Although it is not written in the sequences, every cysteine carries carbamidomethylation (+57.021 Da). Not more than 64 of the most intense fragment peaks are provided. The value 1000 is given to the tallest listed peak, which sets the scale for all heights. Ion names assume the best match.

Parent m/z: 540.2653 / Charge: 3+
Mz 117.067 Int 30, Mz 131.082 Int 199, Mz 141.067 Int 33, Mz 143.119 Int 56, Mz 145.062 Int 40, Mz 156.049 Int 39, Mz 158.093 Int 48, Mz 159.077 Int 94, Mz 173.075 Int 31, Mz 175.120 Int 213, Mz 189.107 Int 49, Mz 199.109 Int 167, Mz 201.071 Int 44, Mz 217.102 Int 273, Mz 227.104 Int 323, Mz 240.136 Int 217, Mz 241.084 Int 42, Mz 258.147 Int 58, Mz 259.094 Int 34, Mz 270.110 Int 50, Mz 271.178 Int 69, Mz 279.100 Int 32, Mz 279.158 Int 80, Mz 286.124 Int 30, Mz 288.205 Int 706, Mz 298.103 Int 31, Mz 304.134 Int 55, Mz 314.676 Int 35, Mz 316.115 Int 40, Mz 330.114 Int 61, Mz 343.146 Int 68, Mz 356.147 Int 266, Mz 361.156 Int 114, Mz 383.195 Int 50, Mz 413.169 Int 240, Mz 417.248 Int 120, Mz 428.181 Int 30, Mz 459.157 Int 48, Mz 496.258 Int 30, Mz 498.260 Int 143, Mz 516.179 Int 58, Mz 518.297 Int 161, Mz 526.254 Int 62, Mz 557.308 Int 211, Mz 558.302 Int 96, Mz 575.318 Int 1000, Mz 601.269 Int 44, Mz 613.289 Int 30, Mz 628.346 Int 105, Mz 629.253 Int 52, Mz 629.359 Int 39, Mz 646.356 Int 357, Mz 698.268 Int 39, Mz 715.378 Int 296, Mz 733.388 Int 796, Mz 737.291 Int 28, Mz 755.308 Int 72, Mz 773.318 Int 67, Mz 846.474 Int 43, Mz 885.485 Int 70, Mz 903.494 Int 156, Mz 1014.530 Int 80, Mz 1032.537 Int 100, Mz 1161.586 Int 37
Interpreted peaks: 575.318: y5, 733.388: y7, 288.205: y2, 646.356: y6, 227.104: internal-PE, 715.378: y7-H2O, 356.147: internal-PEE, 413.169: internal-PEEG, 240.136: internal-GIS-H2O, 175.120: y1, 557.308: y5-H2O, 131.082: internal-SA-CO, 199.109: internal-PE-CO, 518.297: y4, 903.494: y9, 417.248: y3, 361.156: b3, 628.346: y6-H2O, 1032.537: y10, 159.077: internal-SA, 279.158: y5-H2O^2+, 1014.530: y10-H2O, 755.308: b7-H2O, 885.485: y9-H2O, 271.178: y2-NH3, 343.146: b3-H2O, 773.318: b7, 526.254: internal-PEEGI, 258.147: internal-GIS, 516.179: internal-CPEE, 158.093: y1-NH3, 846.474: y8, 241.084: internal-EE-H2O, 316.115: internal-EEG, 1161.586: y11, 314.676: y6-H2O^2+, 259.094: internal-EE, 141.067: internal-SA-H2O, 298.103: internal-EEG-H2O, 613.289: internal-PEEGIS
Likeliest peptide: SICPEEGISAGTELR (99%)
Precursor error: +4.5 ppm
Bonds covered: 12 of 14
Protein: Matrilin-4 (MATN4, O95460)
Location: 564-578
Organism: Homo sapiens
Precursor neutral mass: 1617.774 Da

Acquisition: Species sampled: Homo sapiens. The fragments were produced by HCD.